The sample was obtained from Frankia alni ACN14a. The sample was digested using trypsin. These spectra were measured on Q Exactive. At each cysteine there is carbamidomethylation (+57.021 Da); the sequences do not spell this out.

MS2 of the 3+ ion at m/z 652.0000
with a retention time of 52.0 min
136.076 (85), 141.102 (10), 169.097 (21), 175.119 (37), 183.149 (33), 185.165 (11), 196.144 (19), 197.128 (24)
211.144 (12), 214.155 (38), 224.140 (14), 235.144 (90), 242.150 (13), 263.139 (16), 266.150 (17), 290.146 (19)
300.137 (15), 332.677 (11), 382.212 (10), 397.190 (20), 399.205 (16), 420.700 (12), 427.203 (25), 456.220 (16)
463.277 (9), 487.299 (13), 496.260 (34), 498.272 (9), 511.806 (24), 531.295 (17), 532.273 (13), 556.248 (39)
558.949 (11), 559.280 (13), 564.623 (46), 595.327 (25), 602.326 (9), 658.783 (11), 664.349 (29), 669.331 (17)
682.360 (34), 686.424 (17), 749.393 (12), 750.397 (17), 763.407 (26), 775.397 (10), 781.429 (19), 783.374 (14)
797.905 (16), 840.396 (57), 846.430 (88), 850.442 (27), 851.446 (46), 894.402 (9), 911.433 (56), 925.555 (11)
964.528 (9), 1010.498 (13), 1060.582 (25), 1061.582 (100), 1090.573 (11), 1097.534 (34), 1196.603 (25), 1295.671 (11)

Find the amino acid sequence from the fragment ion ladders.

The 3+ precursor at m/z 652.0000 corresponds to a neutral mass of 1952.978 Da.

y ions in order from the C-terminus, measured from water plus a proton (19.018):
y1 175.119: +156.101 = R
y2 290.146: +115.027 = D
y3 427.203: +137.057 = H
y4 556.248: +129.045 = E
y5 669.331: +113.083 = L/I
y6 783.374: +114.043 = N
y7 840.396: +57.022 = G
y8 911.433: +71.037 = A
y9 1010.498: +99.065 = V
y10 1097.534: +87.036 = S
y11 1196.603: +99.069 = V
y12 1295.671: +99.068 = V
From the last y ion to the intact peptide (MH+): 658.31 = a gap of unknown composition

These steps get as far as [658.31]VVSVAGNLEHDR, leaving the gaps open. Each L may be isoleucine.

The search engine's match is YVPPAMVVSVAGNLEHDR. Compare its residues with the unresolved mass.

Gap 658.31 -> YVPPAM (658.315)
Peptide mass: 1952.978 Da (calculated).

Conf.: high
Fragment matches:
136.076  immonium Y
141.102  int(PA-CO)
169.097  int(PA)
175.119  y1
197.128  int(VP)
235.144  a2
263.139  b2
266.150  int(PPA)
290.146  y2
300.137  int(PAM)
397.190  int(PPAM)
399.205  int(PAMV)
420.700  y7²⁺
427.203  y3
456.220  y8²⁺
496.260  int(PPAMV)
498.272  int(PAMVV)
532.273  y15³⁺
556.248  y4
564.623  y16³⁺
595.327  int(PPAMVV)
669.331  y5
783.374  y6
797.905  y15²⁺
840.396  y7
846.430  y16²⁺
894.402  y8-NH3
911.433  y8
1010.498  y9
1097.534  y10
1196.603  y11
1295.671  y12